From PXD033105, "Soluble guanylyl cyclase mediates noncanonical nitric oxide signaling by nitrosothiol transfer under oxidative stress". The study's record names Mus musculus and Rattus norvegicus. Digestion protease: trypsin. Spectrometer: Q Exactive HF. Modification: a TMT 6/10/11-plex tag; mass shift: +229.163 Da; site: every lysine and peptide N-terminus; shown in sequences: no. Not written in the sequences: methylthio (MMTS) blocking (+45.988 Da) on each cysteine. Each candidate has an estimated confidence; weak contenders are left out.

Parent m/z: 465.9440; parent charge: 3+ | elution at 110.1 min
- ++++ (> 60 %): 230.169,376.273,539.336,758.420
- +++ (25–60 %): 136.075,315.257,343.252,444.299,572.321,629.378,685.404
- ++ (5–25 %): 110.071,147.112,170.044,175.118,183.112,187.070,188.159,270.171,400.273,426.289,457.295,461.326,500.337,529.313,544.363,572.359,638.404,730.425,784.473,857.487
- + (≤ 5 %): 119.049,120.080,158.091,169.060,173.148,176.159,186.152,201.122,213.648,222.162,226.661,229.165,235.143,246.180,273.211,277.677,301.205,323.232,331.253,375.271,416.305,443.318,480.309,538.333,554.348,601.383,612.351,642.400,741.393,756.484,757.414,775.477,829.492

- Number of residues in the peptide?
  Length: 8 residues.

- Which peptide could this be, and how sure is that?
  LTQGEVYK, 0.99

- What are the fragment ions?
  136.075,immonium Y
169.060,internal GE-18
187.070,internal GE
230.169,whole tag
270.171,y2^2
315.257,a1
343.252,b1
376.273,y1
416.305,a2
426.289,b2-18
444.299,b2
539.336,y2
544.363,a3
554.348,b3-18
572.359,b3
601.383,a4
612.351,b4-17
629.378,b4
638.404,y3
730.425,a5
741.393,b5-17
758.420,b5
829.492,a6
857.487,b6

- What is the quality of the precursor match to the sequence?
  From the calculated m/z, 465.9464, an error of -5.3 ppm follows.

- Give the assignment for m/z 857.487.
  The peak at m/z 857.487 is b6: the first 6 residues (LTQGEV), charge 1+.

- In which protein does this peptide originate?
  Fatty acid synthase (Fasn, P19096, Mus musculus), residues 986 to 993 (shared; other genes: 1).